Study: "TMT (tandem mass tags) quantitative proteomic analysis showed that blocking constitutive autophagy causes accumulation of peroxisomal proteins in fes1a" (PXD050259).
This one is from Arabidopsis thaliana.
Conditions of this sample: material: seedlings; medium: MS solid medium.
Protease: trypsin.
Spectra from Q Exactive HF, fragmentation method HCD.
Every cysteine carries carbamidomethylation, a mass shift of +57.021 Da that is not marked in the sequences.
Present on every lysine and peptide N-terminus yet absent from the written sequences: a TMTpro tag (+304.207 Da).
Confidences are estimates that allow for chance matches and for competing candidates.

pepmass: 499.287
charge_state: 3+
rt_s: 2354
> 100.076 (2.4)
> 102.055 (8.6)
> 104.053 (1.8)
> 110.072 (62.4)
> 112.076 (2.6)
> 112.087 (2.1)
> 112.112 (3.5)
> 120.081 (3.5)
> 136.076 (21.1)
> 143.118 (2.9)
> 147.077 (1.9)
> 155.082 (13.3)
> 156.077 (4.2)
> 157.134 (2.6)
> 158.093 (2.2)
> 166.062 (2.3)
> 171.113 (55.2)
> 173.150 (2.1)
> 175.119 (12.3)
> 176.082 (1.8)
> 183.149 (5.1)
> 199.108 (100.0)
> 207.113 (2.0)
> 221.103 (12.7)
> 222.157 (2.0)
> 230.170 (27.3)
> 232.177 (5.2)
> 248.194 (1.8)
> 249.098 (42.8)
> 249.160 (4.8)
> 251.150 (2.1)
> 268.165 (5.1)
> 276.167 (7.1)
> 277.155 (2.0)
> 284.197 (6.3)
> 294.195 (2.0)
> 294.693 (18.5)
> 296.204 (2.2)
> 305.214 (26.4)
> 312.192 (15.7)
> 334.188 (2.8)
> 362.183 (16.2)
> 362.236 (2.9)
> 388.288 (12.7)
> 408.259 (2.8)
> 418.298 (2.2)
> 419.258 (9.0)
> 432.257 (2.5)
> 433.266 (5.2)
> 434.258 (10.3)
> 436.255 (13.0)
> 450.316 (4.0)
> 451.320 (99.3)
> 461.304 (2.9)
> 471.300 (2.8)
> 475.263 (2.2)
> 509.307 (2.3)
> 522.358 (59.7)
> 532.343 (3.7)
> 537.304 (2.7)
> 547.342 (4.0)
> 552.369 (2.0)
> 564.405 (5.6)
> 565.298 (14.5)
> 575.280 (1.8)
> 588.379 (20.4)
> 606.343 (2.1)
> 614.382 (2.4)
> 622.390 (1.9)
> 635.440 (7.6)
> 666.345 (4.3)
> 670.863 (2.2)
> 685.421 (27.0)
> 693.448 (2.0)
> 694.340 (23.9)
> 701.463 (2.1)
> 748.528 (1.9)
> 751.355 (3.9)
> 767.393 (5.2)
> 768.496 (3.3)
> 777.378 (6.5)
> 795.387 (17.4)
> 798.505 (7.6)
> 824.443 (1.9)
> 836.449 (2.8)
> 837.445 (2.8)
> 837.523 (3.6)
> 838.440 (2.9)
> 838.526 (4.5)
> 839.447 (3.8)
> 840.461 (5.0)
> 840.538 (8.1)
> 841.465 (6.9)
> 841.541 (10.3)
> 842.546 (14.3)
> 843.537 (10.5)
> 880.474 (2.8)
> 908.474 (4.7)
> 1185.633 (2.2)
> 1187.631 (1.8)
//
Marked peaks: y1 +K at 451.320, y2 +H at 588.379, y2++ at 294.693, y3 +L at 701.463, b1 +M at 436.255, b2 +E at 565.298, b3 +E at 694.340, b4 +T at 795.387, b5 +L at 908.474, b4-H2O at 777.378, a1 at 408.259, a2 at 537.304, a3 at 666.345, a4 at 767.393, a5 at 880.474, imm. E at 102.055, imm. M at 104.053, imm. H at 110.072, intact tag at 305.214
Peptide call: MEETLHK - 98%
Monoisotopic mass: 1494.8361 Da
Cleavages seen: 6 of 6
From protein: Chaperone protein ClpC1, chloroplastic (CLPC1, Q9FI56)
Protein's organism: Arabidopsis thaliana